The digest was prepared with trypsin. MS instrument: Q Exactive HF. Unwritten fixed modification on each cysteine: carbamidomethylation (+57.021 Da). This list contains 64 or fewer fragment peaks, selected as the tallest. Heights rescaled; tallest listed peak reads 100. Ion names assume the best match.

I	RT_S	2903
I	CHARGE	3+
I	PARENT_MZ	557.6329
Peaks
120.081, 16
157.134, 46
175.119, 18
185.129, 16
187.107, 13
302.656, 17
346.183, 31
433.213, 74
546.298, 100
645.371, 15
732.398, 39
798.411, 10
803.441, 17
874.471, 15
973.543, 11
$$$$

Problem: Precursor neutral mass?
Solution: With 1.00728 as the proton mass, (m/z − 1.00728) × 3 = 1669.877 Da.

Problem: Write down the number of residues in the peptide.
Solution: The peptide has 17 residues.

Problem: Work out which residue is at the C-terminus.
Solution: Arginine, i.e. R.

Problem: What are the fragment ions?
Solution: 175.119 = y1, 346.183 = y3, 433.213 = y4, 546.298 = y5, 645.371 = y6, 732.398 = y7, 803.441 = y8, 874.471 = y9, 973.543 = y10, 185.129 = b2, 157.134 = a2, 187.107 = int SV

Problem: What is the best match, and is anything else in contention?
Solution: AINGNDIVAASVLSGNR (confident, 99%)

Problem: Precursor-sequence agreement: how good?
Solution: The calculated value is m/z 557.6322, and the resulting error is +1.3 ppm.

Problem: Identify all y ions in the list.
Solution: y1, y3, y4, y5, y6, y7, y8, y9 and y10.

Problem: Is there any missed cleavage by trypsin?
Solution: None were missed.

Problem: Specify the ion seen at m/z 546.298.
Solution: The peak at m/z 546.298 is y5: the last 5 residues (LSGNR), charge 1+.